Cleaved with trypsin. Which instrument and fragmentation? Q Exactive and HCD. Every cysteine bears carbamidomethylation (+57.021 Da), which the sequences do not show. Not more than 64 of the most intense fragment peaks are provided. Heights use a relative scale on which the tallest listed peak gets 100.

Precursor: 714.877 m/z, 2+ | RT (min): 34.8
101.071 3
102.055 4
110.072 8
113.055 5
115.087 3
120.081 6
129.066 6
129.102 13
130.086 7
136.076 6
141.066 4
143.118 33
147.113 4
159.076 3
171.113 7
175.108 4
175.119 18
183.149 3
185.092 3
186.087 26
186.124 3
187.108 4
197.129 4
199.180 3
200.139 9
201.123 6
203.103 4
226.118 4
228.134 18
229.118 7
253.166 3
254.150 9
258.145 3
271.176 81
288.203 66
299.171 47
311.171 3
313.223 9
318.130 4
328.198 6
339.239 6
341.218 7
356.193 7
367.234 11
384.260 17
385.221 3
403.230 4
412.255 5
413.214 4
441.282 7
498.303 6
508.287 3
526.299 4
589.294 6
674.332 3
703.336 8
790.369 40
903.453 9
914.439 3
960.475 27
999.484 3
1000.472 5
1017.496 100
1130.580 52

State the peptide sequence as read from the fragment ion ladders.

From precursor m/z 714.877 and charge 2+, the neutral mass comes to 1427.739 Da.

Start at 19.018 (water plus a proton) and follow the y series from the C-terminus:
y1 175.119: +156.101 = R
y2 288.203: +113.084 = L/I
y3 403.230: +115.027 = D
y? 589.294: +186.064 = possibly W, or A + D, or E + G
y? 703.336: +114.042 = N
y? 790.369: +87.033 = S
y? 903.453: +113.084 = L/I
y? 960.475: +57.022 = G
y? 1017.496: +57.021 = G
y? 1130.580: +113.084 = L/I
From the last y ion up to MH+: 298.17 = an unread stretch

Series: b; read from: N-terminus; start: a proton (1.007):
b? 129.066: +128.059 = possibly Q, or A + G
b? 186.087: +57.021 = G
b? 299.171: +113.084 = L/I
b? 412.255: +113.084 = L/I
b? 526.299: +114.044 = a mass that would fit N, or G + G

These steps get as far as [128.059]GLLGGLSN[186.064]DLR, leaving the gaps open. Each L may be isoleucine.

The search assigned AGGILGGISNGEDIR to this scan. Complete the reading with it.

Gap 128.059 -> AG (128.059)
Gap 186.064 -> GE (186.064)
The whole peptide comes to 1427.737 Da, against 1427.739 measured.

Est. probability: 99%
Peaks accounted for: a2 101.071 | E immonium 102.055 | b2 129.066 | int. GI-CO 143.118 | int. GI 171.113 | y1 175.119 | b3 186.087 | int. IS 201.123 | int. GGI 228.134 | int. DI 229.118 | int. GIS 258.145 | y2-NH3 271.176 | y2 288.203 | b4 299.171 | int. GGIL 341.218 | a5 384.260 | y3-H2O 385.221 | y3 403.230 | b5 412.255 | a7 498.303 | b7-H2O 508.287 | b7 526.299 | y5 589.294 | y6 703.336 | y7 790.369 | y8 903.453 | y9 960.475 | y10-H2O 999.484 | y10-NH3 1000.472 | y10 1017.496 | y11 1130.580